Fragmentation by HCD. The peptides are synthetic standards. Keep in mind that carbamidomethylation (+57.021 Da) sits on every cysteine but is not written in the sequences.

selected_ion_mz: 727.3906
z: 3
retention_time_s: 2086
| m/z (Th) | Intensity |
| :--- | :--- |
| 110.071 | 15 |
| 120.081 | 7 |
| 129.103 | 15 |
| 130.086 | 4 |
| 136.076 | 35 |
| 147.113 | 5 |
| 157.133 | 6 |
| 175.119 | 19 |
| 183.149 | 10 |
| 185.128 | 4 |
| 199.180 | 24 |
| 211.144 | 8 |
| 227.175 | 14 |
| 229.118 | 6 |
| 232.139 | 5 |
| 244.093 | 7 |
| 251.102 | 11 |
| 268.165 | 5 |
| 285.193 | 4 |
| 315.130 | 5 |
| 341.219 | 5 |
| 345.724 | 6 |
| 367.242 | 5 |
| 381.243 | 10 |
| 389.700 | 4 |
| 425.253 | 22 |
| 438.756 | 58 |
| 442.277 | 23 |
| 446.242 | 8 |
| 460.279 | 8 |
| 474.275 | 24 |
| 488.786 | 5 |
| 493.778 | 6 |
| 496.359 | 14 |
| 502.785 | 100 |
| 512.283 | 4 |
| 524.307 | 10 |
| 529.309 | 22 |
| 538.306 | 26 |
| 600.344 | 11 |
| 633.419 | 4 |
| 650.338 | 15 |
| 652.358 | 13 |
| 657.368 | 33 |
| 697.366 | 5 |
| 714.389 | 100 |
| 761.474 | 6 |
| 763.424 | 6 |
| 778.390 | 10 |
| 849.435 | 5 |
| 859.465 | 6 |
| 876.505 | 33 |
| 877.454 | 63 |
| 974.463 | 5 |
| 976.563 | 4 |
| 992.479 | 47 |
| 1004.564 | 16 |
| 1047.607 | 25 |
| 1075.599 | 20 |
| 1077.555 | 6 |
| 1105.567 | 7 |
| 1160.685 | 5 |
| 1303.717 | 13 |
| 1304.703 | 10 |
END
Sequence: LLLRHGADAGALDYGGASPLGR - very strong, 99%
PTMs: none
Calculated mass: 2179.1498 Da
Fragment matches: {"175.119": "y1", "232.139": "y2", "442.277": "y4", "529.309": "y5", "600.344": "y6", "657.368": "y7", "714.389": "y8", "877.454": "y9", "992.479": "y10", "1105.567": "y11", "227.175": "b2", "496.359": "b4", "633.419": "b5", "345.724": "b6^2", "761.474": "b7", "381.243": "b7^2", "876.505": "b8", "438.756": "b8^2", "474.275": "b9^2", "1004.564": "b10", "502.785": "b10^2", "1075.599": "b11", "538.306": "b11^2", "1303.717": "b13", "652.358": "b13^2", "425.253": "y4-NH3", "512.283": "y5-NH3", "697.366": "y8-NH3", "974.463": "y10-H2O", "493.778": "b10-H2O^2", "199.180": "a2", "976.563": "a10", "1047.607": "a11", "157.133": "int. AL-CO", "183.149": "int. PL-CO", "185.128": "int. AL", "211.144": "int. PL", "229.118": "int. LD", "244.093": "int. GAD", "268.165": "int. PLG", "315.130": "int. GADA", "110.071": "imm. H", "136.076": "imm. Y"}